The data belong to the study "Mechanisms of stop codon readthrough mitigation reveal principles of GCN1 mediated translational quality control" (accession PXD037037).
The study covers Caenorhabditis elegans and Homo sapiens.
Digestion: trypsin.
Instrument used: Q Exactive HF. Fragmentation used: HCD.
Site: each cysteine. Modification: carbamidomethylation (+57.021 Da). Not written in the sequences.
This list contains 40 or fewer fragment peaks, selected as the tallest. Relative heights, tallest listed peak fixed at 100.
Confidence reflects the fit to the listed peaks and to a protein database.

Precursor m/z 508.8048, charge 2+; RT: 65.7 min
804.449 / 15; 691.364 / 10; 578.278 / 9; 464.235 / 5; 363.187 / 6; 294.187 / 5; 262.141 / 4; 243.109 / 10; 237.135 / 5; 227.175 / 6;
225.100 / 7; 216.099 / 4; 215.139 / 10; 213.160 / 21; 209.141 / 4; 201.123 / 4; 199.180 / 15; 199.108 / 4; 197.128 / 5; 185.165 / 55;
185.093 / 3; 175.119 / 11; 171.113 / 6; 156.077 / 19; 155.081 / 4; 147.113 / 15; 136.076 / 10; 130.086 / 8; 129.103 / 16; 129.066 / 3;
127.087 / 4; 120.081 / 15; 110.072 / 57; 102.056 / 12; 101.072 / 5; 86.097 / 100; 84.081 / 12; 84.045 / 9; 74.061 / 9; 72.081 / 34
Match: VIIINTTDK
Probability: 0.99
Theoretical neutral mass: 1015.5914 Da | Precursor mass error: +3.6 ppm | Bonds covered: 7 of 8 | Protein: Ataxin-2 homolog (atx-2, G5ED29) | Protein positions: 25-33 | Organism: Caenorhabditis elegans | Observed mass: 1015.595 Da | Order taken from the database: V1-I2
Assigned peaks:
804.449 / 15 (y7); 691.364 / 10 (y6); 578.278 / 9 (y5); 464.235 / 5 (y4); 363.187 / 6 (y3); 294.187 / 5 (?); 262.141 / 4 (y2); 243.109 / 10 (?); 237.135 / 5 (?); 227.175 / 6 (internal II);
225.100 / 7 (?); 216.099 / 4 (internal NT); 215.139 / 10 (?); 213.160 / 21 (b2); 209.141 / 4 (?); 201.123 / 4 (?); 199.180 / 15 (internal II-CO); 199.108 / 4 (?); 197.128 / 5 (?); 185.165 / 55 (a2);
185.093 / 3 (?); 175.119 / 11 (?); 171.113 / 6 (?); 156.077 / 19 (?); 155.081 / 4 (?); 147.113 / 15 (y1); 136.076 / 10 (?); 130.086 / 8 (y1-NH3); 129.103 / 16 (y1-H2O); 129.066 / 3 (?);
127.087 / 4 (?); 120.081 / 15 (?); 110.072 / 57 (?); 102.056 / 12 (?); 101.072 / 5 (?); 86.097 / 100 (L/I immonium); 84.081 / 12 (K-NH3 immonium); 84.045 / 9 (?); 74.061 / 9 (T immonium); 72.081 / 34 (V immonium)